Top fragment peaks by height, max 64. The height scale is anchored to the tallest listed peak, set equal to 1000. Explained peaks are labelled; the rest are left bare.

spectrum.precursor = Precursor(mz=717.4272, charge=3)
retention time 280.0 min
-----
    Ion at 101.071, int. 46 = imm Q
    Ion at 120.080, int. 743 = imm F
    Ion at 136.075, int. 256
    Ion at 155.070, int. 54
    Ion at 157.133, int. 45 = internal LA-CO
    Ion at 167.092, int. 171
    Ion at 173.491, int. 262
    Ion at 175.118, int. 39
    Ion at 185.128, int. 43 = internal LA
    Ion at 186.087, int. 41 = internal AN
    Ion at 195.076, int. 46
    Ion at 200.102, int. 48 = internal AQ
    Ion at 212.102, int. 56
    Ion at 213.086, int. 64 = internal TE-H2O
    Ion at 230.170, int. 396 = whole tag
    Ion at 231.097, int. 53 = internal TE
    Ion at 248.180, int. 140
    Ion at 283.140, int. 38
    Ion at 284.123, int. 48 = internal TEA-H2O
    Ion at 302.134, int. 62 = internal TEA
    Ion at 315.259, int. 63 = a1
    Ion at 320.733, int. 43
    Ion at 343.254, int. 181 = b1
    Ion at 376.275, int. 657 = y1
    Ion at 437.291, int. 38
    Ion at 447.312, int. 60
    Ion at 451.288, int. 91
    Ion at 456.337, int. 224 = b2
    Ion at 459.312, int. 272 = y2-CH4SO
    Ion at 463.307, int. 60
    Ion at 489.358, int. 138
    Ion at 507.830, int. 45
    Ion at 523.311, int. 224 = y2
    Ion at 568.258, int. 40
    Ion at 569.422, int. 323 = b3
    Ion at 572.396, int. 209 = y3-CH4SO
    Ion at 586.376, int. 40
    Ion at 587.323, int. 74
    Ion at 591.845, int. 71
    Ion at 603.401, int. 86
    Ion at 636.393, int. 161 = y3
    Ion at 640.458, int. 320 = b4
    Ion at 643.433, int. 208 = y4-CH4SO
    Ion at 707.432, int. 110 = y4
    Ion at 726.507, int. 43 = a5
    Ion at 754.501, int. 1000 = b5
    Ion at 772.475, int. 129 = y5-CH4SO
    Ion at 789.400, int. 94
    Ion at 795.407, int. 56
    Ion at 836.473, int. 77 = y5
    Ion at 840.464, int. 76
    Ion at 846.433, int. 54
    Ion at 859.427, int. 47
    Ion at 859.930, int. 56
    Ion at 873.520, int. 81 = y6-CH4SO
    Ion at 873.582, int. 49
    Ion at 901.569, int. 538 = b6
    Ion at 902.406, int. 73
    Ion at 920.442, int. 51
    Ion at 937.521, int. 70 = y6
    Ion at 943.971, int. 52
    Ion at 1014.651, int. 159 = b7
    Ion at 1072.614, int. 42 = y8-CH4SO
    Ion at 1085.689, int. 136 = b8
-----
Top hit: (tmt)-ILLANFLAQTEALM(ox)K(tmt)
Assignment confidence: high, 99%
Formula: C93[13C]8H170N20[15N]2O26S | Matched intensity: 74% | Observed mass: 2149.260 Da

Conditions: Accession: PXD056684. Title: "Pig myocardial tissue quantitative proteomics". Species: Sus scrofa domesticus. Enzyme: trypsin. Instrument: Orbitrap Fusion (fragmentation by HCD).